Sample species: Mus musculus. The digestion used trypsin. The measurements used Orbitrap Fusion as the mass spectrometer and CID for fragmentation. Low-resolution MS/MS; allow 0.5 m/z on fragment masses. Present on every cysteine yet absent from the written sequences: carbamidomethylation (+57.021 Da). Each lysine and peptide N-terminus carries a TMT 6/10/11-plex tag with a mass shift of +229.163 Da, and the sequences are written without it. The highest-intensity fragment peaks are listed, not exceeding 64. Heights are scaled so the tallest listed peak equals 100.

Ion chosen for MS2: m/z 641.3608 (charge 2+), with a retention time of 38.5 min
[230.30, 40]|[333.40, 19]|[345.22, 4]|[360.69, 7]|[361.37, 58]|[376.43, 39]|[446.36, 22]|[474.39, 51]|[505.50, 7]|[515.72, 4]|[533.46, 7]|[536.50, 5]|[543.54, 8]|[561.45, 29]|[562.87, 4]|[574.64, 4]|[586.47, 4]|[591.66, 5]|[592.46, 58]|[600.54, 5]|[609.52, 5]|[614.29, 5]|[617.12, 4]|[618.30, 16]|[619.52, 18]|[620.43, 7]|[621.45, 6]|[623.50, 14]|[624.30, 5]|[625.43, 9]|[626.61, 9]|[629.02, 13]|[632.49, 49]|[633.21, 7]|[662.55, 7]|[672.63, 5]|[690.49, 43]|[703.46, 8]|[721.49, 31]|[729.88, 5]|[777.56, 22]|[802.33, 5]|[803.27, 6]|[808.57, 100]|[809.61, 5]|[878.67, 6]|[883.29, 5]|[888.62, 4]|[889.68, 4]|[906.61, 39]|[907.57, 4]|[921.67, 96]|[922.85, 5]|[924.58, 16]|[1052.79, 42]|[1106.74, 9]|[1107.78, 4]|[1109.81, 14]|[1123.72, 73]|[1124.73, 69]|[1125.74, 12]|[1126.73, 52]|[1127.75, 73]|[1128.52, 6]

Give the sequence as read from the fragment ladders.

The precursor, m/z 641.3608 with charge state 2+, has neutral mass 1280.707 Da.

The y ions, taken from the C-terminus, build up from water plus a proton (19.018):
y1 376.43: +357.41 = K(+229.16)
y2 505.50: +129.07 = E
y3 592.46: +86.96 = S
y4 721.49: +129.03 = E
y5 808.57: +87.08 = S
y6 921.67: +113.10 = L/I
Intact peptide (MH+) less the final y ion: 360.04 = M with the terminal +229.16

b series, read from the N-terminus, starting from a proton (1.007):
b1 361.37: +360.36 = M with the terminal +229.16
b2 474.39: +113.02 = L/I
b3 561.45: +87.06 = S
b4 690.49: +129.04 = E
b5 777.56: +87.07 = S
b6 906.61: +129.05 = E
From the last b ion to the whole peptide (MH+, less water): 357.09 = K(+229.16)

MLSESEK is the matched peptide, and its calculated mass is 1280.705 Da. The steps do not tell L from I, so the letters chosen there are not shown by the ladders.

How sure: confident, 99%
Fragment matches: y5 = 808.57, y6 = 921.67, b1 = 361.37, y3 = 592.46, b2 = 474.39, precursor-H2O++ = 632.49, b4 = 690.49, b6 = 906.61, y1 = 376.43, y4 = 721.49, b3 = 561.45, a2 = 446.36, b5 = 777.56, a1 = 333.40, b3-H2O = 543.54, y4-H2O = 703.46, a3 = 533.46, y2 = 505.50, a4 = 662.55, a6 = 878.67, y5 iso1 = 809.61, b4-H2O = 672.63, y6 iso1 = 922.85, b6-H2O = 888.62, b6 iso1 = 907.57